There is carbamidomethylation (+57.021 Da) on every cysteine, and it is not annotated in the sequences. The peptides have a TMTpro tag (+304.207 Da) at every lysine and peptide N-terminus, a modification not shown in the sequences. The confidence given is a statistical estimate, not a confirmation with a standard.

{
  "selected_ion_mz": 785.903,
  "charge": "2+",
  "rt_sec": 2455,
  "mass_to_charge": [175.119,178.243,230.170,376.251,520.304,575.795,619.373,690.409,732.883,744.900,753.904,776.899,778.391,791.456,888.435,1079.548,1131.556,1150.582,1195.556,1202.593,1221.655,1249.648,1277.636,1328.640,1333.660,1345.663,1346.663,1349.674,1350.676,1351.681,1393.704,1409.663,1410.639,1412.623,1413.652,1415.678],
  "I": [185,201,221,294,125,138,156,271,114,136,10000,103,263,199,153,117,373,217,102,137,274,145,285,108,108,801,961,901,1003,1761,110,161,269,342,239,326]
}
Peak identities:
- 175.119: y1
- 1195.556: y11
- 376.251: b1
- 520.304: b3
- 619.373: b4
- 690.409: b5
- 791.456: b6
- 1079.548: b8
- 1150.582: b9
- 1249.648: b10
- 888.435: y8-CH4SO
- 1131.556: y11-CH4SO
- 1221.655: a10
- 753.904: parent-CH4SO++
- 776.899: parent-H2O++
First choice: AGSVATCQAVM[+15.9949]R, probability 0.90
PTMs: oxidation on M11 | Elemental formula: C57[13C]7H112N18[15N]2O21S2 | Explained intensity: 60% | Cleavages seen: 9 of 11 | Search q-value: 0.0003 | From protein: Pre-mRNA-processing factor 6 (PRPF6, O94906) | Position in protein: 516-527 | Measured neutral mass: 1569.791 Da

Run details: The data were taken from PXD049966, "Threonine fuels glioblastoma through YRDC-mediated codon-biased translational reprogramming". Organism of origin: Homo sapiens. Sample details: strain: GSC456; material: glioblastoma stem cells; health: glioblastoma; fraction: 04. Digestion enzyme: trypsin. Instrument and fragmentation method: Orbitrap Fusion Lumos, HCD.